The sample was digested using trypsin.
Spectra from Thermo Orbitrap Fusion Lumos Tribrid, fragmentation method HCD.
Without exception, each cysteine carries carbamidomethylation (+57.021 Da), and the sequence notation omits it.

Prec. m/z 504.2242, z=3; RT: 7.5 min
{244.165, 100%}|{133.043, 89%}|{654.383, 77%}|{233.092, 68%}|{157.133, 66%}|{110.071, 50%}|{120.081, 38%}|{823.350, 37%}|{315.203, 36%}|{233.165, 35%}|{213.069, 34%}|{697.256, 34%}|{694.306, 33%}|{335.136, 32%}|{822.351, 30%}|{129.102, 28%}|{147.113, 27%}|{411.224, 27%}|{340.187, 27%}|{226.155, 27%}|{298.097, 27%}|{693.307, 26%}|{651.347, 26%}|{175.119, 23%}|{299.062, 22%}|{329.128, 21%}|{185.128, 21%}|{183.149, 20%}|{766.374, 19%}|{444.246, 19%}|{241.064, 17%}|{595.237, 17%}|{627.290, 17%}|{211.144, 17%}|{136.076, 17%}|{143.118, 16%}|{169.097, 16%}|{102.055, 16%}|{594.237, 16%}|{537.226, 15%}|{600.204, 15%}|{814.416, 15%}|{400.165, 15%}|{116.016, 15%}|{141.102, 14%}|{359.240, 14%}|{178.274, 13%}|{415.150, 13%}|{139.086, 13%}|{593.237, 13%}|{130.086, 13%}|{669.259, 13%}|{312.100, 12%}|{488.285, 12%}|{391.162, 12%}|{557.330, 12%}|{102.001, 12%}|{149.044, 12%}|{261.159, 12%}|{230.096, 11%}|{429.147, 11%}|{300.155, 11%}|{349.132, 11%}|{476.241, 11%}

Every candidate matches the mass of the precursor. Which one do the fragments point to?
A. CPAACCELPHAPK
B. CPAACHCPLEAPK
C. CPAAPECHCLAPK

The answer is B, CPAACHCPLEAPK. b and y ions matched: 7 for A, 14 for B and 6 for C.

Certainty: almost certain, 99%
Labelled peaks: 102.055 Imm-E, 110.071 Imm-H, 129.102 y1-H2O+, 130.086 y1-NH3+, 133.043 a1+, 147.113 y1+, 226.155 y2-H2O+, 230.096 a2+, 244.165 y2+, 315.203 y3+, 329.128 b3+, 340.187 internal PLE, 349.132 b6++, 400.165 b4+, 411.224 internal PLEA, 429.147 b7++, 444.246 y4+, 476.241 y8++, 537.226 internal PAACH, 557.330 y5+, 627.290 y11++, 654.383 y6+, 669.259 a6+, 697.256 b6+, 814.416 y7+